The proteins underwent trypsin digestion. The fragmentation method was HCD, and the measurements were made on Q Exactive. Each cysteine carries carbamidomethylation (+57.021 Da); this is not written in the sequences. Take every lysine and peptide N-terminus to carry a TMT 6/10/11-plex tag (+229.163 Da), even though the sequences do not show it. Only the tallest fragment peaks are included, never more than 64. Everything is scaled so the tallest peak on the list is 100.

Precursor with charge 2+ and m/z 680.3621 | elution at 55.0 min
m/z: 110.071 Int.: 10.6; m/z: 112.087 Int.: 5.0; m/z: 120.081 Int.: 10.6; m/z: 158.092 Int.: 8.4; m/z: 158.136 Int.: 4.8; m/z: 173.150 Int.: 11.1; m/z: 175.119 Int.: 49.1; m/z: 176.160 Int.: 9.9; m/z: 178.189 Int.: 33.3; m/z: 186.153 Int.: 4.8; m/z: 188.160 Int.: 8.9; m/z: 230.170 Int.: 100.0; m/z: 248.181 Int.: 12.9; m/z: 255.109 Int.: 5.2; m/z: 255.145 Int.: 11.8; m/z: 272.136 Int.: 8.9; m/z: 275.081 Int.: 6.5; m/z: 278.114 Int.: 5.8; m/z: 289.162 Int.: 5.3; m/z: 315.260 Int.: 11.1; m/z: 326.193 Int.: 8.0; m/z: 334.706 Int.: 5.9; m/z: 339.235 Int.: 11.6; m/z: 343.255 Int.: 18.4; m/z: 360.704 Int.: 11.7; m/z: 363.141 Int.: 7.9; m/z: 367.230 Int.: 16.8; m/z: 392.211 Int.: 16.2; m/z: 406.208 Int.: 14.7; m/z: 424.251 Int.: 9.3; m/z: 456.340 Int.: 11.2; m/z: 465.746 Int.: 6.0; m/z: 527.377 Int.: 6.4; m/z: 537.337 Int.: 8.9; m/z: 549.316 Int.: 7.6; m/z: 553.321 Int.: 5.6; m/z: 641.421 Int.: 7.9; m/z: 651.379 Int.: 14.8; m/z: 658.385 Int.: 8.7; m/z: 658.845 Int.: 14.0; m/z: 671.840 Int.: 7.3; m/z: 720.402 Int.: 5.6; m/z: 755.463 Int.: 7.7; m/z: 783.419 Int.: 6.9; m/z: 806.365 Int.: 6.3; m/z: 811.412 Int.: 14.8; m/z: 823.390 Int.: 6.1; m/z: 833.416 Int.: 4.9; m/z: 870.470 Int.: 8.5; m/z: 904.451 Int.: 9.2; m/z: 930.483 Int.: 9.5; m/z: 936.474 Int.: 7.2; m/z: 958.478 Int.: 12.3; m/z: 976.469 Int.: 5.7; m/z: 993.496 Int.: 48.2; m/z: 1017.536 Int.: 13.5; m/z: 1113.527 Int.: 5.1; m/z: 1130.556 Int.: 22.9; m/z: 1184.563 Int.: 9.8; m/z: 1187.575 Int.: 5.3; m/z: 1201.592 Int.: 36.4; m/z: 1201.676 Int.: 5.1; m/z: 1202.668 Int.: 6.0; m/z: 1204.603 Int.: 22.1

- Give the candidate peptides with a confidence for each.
  HGINCFINR 99%

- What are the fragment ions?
  110.071 → imm H
112.087 → imm R-NH3
120.081 → imm F
158.092 → y1-NH3
175.119 → y1
230.170 → intact tag
272.136 → y2-NH3
289.162 → y2
326.193 → b4^2
339.235 → a1
367.230 → b1
406.208 → b5^2
424.251 → b2
537.337 → b3
549.316 → y4
651.379 → b4
783.419 → a5
806.365 → y6-NH3
811.412 → b5
823.390 → y6
930.483 → a6
936.474 → y7
958.478 → b6
976.469 → y8-NH3
993.496 → y8

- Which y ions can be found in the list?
  y1, y2, y4, y6, y7 and y8.